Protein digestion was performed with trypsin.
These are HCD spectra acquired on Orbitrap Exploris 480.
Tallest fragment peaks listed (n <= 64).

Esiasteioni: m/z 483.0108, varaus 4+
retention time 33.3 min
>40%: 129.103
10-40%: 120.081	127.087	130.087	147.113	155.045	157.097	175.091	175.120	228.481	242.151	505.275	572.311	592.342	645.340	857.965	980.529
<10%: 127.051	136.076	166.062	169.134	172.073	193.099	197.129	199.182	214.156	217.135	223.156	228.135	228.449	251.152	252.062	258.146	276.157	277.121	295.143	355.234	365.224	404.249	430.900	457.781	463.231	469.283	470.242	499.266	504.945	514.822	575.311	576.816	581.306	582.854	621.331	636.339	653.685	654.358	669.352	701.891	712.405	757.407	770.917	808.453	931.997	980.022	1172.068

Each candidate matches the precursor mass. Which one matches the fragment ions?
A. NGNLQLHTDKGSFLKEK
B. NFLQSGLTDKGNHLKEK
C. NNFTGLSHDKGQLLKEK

NGNLQLHTDKGSFLKEK (A).

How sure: 99%
Marked peaks: {"120.081": "F immonium", "129.103": "y1-H2O", "130.087": "y1-NH3", "147.113": "y1", "155.045": "b2-NH3", "172.073": "b2", "251.152": "y6³⁺", "258.146": "y2-H2O", "276.157": "y2", "355.234": "LQL internal", "404.249": "y3", "576.816": "y10²⁺", "636.339": "y11-H2O²⁺", "645.340": "y11²⁺", "701.891": "y12²⁺", "757.407": "y13-NH3²⁺", "808.453": "y7"}